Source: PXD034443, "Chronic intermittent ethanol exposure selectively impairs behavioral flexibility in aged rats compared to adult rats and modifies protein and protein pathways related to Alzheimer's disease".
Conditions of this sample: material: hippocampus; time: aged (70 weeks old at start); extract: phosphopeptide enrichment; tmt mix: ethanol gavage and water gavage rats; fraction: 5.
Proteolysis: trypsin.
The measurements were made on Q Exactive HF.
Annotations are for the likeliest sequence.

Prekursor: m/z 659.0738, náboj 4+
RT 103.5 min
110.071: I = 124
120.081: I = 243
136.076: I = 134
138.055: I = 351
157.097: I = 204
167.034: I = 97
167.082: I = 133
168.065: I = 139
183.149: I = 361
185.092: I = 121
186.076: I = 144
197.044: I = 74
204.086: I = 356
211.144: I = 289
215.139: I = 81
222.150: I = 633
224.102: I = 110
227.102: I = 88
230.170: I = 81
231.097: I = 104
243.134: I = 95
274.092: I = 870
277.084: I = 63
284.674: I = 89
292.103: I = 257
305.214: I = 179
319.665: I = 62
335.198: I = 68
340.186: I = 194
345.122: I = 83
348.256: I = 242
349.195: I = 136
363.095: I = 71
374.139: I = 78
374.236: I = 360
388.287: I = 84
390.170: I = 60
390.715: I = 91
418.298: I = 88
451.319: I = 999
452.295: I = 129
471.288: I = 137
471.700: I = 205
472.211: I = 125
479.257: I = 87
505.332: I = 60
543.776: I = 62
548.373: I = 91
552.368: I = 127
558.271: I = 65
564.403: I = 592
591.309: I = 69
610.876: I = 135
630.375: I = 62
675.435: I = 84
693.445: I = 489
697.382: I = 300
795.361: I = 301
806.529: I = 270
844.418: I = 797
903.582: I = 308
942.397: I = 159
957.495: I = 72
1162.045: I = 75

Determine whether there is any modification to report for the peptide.
Yes: a TMTpro tag on the N-terminus, phosphorylation on S1, oxidation on M5, carbamidomethylation on C10 and a TMTpro tag on K17.

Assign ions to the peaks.
| m/z | ion |
|---|---|
| 451.319 | y1 +K[TMTpro] |
| 564.403 | y2 +L |
| 693.445 | y3 +E |
| 806.529 | y4 +L |
| 903.582 | y5 +P |
| 452.295 | y5++ |
| 472.211 | b1 +[TMTpro]-S[Phospho] |
| 795.361 | b4 +PPE |
| 942.397 | b5 +M[Oxidation] |
| 675.435 | y3-H2O |
| 471.288 | b2-H3PO4 |
| 697.382 | b4-H3PO4 |
| 844.418 | b5-H3PO4 |
| 957.495 | b6-H3PO4 |
| 340.186 | internal PLE |
| 345.122 | internal C[Carbamidomethyl]PS |
| 363.095 | internal SDC[Carbamidomethyl] |
| 374.139 | internal PEM[Oxidation] |
| 390.170 | internal EM[Oxidation]L |
| 305.214 | intact tag |

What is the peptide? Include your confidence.
[TMTpro]-S[Phospho]PPEM[Oxidation]LESDC[Carbamidomethyl]PSPLELK[TMTpro] (confident, 99%)

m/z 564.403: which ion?
m/z 564.403 corresponds to y2, i.e. the last 2 residues (LK), charge 1+.